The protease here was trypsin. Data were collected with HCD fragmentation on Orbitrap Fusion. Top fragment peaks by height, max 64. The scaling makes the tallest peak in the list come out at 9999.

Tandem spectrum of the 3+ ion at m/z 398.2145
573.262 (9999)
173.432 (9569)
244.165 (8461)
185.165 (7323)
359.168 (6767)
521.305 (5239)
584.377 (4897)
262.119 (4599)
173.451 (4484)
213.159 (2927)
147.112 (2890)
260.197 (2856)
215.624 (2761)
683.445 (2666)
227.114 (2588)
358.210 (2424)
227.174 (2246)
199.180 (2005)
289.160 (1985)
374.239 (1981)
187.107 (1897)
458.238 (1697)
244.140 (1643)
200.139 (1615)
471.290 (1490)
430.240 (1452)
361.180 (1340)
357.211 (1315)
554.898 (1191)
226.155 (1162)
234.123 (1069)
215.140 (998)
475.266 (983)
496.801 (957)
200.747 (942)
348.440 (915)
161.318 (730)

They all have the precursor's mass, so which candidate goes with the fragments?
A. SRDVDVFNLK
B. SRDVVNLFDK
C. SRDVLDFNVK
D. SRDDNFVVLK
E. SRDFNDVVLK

A, sequence SRDVDVFNLK.

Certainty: almost certain
Peaks accounted for: 147.112 = y1, 260.197 = y2, 374.239 = y3, 521.305 = y4, 244.140 = b2, 359.168 = b3, 458.238 = b4, 573.262 = b5, 357.211 = y3-NH3, 227.114 = b2-NH3, 430.240 = a4